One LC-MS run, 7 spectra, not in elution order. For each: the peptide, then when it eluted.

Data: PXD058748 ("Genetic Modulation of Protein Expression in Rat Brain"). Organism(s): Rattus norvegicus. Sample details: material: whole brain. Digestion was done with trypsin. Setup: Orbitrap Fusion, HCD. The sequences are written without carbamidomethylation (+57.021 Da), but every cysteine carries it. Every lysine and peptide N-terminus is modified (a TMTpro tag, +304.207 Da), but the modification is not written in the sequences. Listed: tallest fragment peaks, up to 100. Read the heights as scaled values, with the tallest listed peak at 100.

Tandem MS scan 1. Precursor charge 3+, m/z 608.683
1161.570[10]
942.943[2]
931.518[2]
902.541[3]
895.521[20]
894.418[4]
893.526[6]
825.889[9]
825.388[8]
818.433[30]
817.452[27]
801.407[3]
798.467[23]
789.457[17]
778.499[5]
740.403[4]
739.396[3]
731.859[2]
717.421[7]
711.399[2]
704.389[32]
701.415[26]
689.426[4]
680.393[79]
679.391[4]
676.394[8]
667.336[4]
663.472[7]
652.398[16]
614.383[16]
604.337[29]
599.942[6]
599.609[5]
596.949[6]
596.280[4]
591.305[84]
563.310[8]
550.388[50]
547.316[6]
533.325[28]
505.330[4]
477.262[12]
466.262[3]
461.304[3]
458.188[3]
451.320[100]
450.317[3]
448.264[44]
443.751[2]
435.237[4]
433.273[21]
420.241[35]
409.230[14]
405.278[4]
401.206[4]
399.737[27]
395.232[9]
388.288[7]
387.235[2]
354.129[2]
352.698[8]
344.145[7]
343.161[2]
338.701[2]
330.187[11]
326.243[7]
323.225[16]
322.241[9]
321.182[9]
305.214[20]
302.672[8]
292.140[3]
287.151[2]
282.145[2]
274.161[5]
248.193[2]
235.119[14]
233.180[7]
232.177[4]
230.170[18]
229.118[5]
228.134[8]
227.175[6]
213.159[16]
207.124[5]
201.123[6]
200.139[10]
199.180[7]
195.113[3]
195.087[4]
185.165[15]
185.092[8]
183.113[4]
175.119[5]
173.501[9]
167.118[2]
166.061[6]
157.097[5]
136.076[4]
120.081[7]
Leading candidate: DGNINIDDLVK, 0.99
Assignments: 451.320 y1 +K; 550.388 y2 +V; 663.472 y3 +L; 778.499 y4 +D; 893.526 y5 +D; 420.241 b1 +D; 477.262 b2 +G; 591.305 b3 +N; 704.389 b4 +I; 818.433 b5 +N; 931.518 b6 +I; 1161.570 b8 +DD; 801.407 b5-NH3; 563.310 a3; 676.394 a4; 343.161 int NID; 344.145 int IDD; 458.188 int NIDD; 305.214 tag ion
tR = 82.0 min

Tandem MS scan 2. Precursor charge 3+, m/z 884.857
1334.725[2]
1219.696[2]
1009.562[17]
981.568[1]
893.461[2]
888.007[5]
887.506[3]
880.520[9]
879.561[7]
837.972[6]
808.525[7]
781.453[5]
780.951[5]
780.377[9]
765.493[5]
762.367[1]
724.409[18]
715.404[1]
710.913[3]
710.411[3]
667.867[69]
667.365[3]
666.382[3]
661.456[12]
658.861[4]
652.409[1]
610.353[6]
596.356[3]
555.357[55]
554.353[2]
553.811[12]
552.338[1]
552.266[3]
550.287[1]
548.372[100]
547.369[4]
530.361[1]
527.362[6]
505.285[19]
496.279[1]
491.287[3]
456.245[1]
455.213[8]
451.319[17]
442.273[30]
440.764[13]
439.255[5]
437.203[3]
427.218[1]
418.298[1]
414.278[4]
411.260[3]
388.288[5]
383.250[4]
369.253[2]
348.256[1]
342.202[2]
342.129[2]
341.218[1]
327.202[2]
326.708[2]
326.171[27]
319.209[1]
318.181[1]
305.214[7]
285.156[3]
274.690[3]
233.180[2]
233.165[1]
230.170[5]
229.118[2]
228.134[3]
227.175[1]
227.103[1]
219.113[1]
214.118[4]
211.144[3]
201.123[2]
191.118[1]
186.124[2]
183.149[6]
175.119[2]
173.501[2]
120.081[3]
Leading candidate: HIPLDEPIDLLNVAFLPK, 0.99
Assignments: 451.319 y1 +K; 548.372 y2 +P; 274.690 y2(2+); 661.456 y3 +L; 808.525 y4 +F; 879.561 y5 +A; 442.273 b1 +H; 555.357 b2 +I; 652.409 b3 +P; 326.708 b3(2+); 765.493 b4 +L; 383.250 b4(2+); 880.520 b5 +D; 440.764 b5(2+); 1009.562 b6 +E; 505.285 b6(2+); 553.811 b7(2+) +P; 1219.696 b8 +I; 610.353 b8(2+); 1334.725 b9 +D; 667.867 b9(2+); 724.409 b10(2+) +L; 780.951 b11(2+) +L; 837.972 b12(2+) +N; 887.506 b13(2+) +V; 530.361 y2-H2O; 496.279 b6-H2O(2+); 658.861 b9-H2O(2+); 715.404 b10-H2O(2+); 414.278 a1; 527.362 a2; 981.568 a6; 183.149 int IP-CO; 186.124 int NV-CO; 191.118 int AF-CO; 201.123 int LD-CO; 211.144 int IP; 214.118 int NV; 219.113 int AF; 227.103 int EP; 227.175 int LL; 228.134 int LN; 229.118 int LD; 285.156 int NVA; 318.181 int VAF; 326.171 int PLD; 327.202 int LNV; 341.218 int LLN; 342.129 int DEP; 342.202 int IDL; 439.255 int IPLD; 455.213 int PLDE; 456.245 int DLLN; 552.266 int PLDEP; 552.338 int PIDLL; 666.382 int PIDLLN; 120.081 imm(F); 305.214 tag ion; 781.453 b11(2+) M+1; 888.007 b13(2+) M+1
tR = 100.3 min

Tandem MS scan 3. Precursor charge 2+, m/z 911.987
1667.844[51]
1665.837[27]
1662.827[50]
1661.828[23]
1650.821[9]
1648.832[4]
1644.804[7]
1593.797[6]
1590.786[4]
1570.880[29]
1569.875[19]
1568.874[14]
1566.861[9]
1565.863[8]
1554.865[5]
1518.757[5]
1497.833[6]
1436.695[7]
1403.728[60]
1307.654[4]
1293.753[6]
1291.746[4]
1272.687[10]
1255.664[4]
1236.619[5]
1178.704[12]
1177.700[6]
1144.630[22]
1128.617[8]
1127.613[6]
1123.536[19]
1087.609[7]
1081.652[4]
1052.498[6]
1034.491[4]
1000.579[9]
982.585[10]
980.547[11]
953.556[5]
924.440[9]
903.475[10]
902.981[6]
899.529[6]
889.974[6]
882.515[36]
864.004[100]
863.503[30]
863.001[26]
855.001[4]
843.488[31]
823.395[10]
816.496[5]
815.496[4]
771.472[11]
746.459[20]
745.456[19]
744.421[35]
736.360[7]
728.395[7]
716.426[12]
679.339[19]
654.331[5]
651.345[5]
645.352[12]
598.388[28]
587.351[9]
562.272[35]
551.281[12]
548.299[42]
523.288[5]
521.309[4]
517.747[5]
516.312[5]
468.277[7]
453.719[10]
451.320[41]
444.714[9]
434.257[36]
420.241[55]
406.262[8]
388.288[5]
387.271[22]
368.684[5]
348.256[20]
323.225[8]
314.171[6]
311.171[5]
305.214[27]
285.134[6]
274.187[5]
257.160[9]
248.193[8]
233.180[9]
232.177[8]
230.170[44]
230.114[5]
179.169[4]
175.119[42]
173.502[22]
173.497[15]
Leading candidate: DMQGSTQALAEIVR, 0.99
Assignments: 175.119 y1 +R; 274.187 y2 +V; 387.271 y3 +I; 516.312 y4 +E; 587.351 y5 +A; 771.472 y7 +AL; 899.529 y8 +Q; 1000.579 y9 +T; 1087.609 y10 +S; 1144.630 y11 +G; 1272.687 y12 +Q; 1403.728 y13 +M; 420.241 b1 +D; 551.281 b2 +M; 679.339 b3 +Q; 736.360 b4 +G; 823.395 b5 +S; 924.440 b6 +T; 1052.498 b7 +Q; 1123.536 b8 +A; 1236.619 b9 +L; 1307.654 b10 +A; 1436.695 b11 +E; 257.160 y2-NH3; 1127.613 y11-NH3; 1255.664 y12-NH3; 1034.491 b7-H2O; 523.288 a2; 651.345 a3; 902.981 p-H2O(2+); 903.475 p-NH3(2+); 314.171 int LAE; 305.214 tag ion; 1128.617 y11-NH3 M+1
tR = 75.1 min

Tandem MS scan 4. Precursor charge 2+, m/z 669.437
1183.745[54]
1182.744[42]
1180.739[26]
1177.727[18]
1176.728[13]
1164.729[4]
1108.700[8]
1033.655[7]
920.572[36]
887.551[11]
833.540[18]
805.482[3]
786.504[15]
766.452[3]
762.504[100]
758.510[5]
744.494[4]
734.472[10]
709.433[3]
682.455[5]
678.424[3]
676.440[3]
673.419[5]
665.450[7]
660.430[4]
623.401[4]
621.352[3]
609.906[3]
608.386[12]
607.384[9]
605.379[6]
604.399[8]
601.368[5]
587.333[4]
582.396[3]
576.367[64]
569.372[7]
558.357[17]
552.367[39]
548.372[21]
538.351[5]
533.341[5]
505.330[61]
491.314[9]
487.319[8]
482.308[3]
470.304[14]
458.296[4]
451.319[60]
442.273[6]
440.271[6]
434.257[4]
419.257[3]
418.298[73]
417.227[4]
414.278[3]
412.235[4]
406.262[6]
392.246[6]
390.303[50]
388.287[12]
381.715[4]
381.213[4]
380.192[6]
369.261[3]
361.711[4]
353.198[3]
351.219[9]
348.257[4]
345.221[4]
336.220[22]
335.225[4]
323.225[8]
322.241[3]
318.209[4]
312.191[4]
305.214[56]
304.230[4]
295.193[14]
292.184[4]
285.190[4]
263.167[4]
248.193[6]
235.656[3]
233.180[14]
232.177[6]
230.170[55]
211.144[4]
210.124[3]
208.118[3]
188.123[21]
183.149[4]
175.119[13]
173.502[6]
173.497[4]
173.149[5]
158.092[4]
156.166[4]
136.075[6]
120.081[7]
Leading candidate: ISAPLTK, 0.99
Assignments: 451.319 y1 +K; 552.367 y2 +T; 665.450 y3 +L; 762.504 y4 +P; 833.540 y5 +A; 920.572 y6 +S; 418.298 b1 +I; 505.330 b2 +S; 576.367 b3 +A; 673.419 b4 +P; 786.504 b5 +L; 887.551 b6 +T; 744.494 y4-H2O; 487.319 b2-H2O; 558.357 b3-H2O; 390.303 a1; 548.372 a3; 758.510 a5; 660.430 p-H2O(2+); 183.149 int PL-CO; 211.144 int PL; 312.191 int PLT; 305.214 tag ion
tR = 51.7 min

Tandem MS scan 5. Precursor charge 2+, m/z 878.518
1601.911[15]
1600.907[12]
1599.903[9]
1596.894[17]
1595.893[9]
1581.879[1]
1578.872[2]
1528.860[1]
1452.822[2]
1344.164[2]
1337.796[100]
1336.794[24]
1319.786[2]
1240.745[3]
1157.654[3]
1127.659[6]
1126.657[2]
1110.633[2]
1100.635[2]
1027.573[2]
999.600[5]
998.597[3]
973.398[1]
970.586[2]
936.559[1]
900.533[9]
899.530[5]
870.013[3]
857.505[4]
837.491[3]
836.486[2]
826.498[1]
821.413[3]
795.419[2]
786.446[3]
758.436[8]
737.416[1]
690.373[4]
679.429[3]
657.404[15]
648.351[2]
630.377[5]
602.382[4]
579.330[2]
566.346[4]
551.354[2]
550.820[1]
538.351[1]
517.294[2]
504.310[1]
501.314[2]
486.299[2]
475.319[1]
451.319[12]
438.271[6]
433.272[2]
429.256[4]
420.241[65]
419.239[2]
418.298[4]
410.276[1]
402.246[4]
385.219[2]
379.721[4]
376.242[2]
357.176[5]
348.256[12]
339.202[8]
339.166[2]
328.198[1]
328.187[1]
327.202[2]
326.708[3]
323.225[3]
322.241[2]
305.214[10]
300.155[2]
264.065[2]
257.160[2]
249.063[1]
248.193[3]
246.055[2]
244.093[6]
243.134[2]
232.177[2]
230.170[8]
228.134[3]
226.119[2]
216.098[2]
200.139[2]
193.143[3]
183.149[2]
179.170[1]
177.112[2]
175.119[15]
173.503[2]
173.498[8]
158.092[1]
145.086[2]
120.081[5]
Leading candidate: DPLQVLEGVVGAVR, 0.99
Assignments: 175.119 y1 +R; 402.246 y4 +GAV; 501.314 y5 +V; 657.404 y7 +GV; 786.446 y8 +E; 899.530 y9 +L; 998.597 y10 +V; 1126.657 y11 +Q; 1336.794 y13 +PL; 420.241 b1 +D; 517.294 b2 +P; 630.377 b3 +L; 758.436 b4 +Q; 857.505 b5 +V; 970.586 b6 +L; 158.092 y1-NH3; 257.160 y2-NH3; 328.198 y3-NH3; 385.219 y4-NH3; 602.382 a3; 228.134 int VGA; 300.155 int LEG; 327.202 int VVGA; 339.202 int PLQ; 438.271 int PLQV; 551.354 int PLQVL; 305.214 tag ion
tR = 101.0 min

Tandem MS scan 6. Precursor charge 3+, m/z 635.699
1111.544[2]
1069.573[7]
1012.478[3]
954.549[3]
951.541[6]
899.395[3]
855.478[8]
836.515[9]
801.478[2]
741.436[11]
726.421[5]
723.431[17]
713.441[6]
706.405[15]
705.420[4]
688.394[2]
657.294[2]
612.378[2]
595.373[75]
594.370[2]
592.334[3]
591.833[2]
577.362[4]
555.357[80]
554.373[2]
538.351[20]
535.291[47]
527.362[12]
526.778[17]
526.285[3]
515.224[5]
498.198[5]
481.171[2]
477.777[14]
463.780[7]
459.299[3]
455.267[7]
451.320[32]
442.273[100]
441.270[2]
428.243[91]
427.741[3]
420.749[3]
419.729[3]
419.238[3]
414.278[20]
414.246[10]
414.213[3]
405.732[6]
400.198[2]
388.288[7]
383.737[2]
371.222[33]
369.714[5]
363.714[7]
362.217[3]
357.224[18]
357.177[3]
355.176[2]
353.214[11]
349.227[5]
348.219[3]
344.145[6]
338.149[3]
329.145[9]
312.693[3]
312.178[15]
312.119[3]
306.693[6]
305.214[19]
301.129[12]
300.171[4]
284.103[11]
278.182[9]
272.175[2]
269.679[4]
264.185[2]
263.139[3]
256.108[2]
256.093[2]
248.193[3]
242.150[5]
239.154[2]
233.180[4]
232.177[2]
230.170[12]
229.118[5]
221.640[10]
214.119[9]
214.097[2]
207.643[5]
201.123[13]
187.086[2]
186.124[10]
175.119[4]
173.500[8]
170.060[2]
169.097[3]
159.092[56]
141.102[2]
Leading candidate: HLWNVDLQGSK, 0.99
Assignments: 451.320 y1 +K; 538.351 y2 +S; 269.679 y2(2+); 595.373 y3 +G; 723.431 y4 +Q; 362.217 y4(2+); 836.515 y5 +L; 951.541 y6 +D; 442.273 b1 +H; 221.640 b1(2+); 555.357 b2 +L; 278.182 b2(2+); 741.436 b3 +W; 371.222 b3(2+); 855.478 b4 +N; 428.243 b4(2+); 954.549 b5 +V; 477.777 b5(2+); 1069.573 b6 +D; 535.291 b6(2+); 591.833 b7(2+) +L; 577.362 y3-H2O; 705.420 y4-H2O; 706.405 y4-NH3; 353.214 y4-H2O(2+); 419.238 b4-H2O(2+); 419.729 b4-NH3(2+); 526.285 b6-H2O(2+); 526.778 b6-NH3(2+); 414.278 a1; 527.362 a2; 713.441 a3; 186.124 int NV-CO; 201.123 int DL-CO; 214.119 int NV; 229.118 int DL; 242.150 int LQ; 272.175 int LW-CO; 300.171 int LW; 301.129 int WN; 329.145 int NVD; 357.177 int DLQ; 400.198 int WNV; 414.213 int LWN; 515.224 int WNVD; 159.092 imm(W); 305.214 tag ion
tR = 64.9 min

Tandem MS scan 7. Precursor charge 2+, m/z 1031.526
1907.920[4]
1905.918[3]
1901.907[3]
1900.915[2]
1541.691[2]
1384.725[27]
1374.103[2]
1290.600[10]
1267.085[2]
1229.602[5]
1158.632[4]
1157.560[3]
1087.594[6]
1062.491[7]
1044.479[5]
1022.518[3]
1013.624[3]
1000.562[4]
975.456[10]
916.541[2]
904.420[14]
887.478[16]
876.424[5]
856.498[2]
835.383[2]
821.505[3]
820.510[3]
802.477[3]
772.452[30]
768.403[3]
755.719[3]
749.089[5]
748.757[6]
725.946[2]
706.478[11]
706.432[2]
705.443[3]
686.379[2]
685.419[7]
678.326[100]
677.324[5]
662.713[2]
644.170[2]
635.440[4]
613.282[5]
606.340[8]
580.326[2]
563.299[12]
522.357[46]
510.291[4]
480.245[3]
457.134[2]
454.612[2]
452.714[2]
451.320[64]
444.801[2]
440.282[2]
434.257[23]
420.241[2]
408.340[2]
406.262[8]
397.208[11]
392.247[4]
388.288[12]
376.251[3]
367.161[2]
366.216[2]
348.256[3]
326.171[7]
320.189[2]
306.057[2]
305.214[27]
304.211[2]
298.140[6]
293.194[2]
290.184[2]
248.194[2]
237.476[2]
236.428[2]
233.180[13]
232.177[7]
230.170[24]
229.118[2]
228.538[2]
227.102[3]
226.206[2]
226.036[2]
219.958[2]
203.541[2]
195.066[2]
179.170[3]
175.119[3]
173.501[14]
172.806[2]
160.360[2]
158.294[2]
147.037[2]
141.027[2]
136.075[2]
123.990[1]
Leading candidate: EEDPEASIDSYAK, 0.99
Assignments: 451.320 y1 +K; 522.357 y2 +A; 685.419 y3 +Y; 772.452 y4 +S; 887.478 y5 +D; 1000.562 y6 +I; 1087.594 y7 +S; 1158.632 y8 +A; 1384.725 y10 +PE; 434.257 b1 +E; 563.299 b2 +E; 678.326 b3 +D; 904.420 b5 +PE; 975.456 b6 +A; 1062.491 b7 +S; 1290.600 b9 +ID; 1044.479 b7-H2O; 1157.560 b8-H2O; 406.262 a1; 876.424 a5; 1022.518 p-H2O(2+); 227.102 int PE; 229.118 int ID; 298.140 int PEA; 613.282 int PEASID; 136.075 imm(Y); 305.214 tag ion
tR = 52.5 min